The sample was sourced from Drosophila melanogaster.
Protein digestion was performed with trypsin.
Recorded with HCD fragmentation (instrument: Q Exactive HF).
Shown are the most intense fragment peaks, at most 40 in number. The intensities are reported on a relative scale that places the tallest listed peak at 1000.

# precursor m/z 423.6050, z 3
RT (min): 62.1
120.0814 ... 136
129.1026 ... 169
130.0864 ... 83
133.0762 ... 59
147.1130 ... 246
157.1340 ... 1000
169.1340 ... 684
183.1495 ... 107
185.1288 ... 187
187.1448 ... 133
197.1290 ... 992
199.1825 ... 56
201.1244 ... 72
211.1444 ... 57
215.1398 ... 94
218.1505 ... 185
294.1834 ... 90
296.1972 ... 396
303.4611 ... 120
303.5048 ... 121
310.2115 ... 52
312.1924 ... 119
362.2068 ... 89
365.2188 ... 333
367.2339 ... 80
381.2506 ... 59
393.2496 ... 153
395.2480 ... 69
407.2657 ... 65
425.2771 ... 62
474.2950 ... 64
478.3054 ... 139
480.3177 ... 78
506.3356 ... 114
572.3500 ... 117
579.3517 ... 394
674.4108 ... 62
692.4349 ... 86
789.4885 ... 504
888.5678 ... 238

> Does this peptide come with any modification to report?
No modification to report.

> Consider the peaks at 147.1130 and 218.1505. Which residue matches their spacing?
A gap of 71.0375 fits alanine (A), residue mass 71.0371.

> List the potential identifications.
* AIPVVPITLFAK: 99%

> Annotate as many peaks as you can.
147.1130: y1
218.1505: y2
365.2188: y3
478.3054: y4
579.3517: y5
692.4349: y6
789.4885: y7
395.2480: y7 2+
185.1288: b2
381.2506: b4
480.3177: b5
129.1026: y1-H2O
130.0864: y1-NH3
201.1244: y2-NH3
157.1340: a2
169.1340: internal PV-CO
183.1495: internal IP-CO
187.1448: internal IT-CO
197.1290: internal PV
211.1444: internal IP
215.1398: internal IT
294.1834: internal PIT-H2O
296.1972: internal PVV
310.2115: internal IPV
312.1924: internal PIT
362.2068: internal TLF
393.2496: internal PVVP
425.2771: internal PITL
506.3356: internal PVVPI
120.0814: immonium F

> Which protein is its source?
Uroporphyrinogen decarboxylase (Urod, Q8MRV9), residues 247 to 258.

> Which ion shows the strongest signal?
You are looking at a2 at m/z 157.1340, which corresponds to the first 2 residues (AI), charge 1+, minus CO.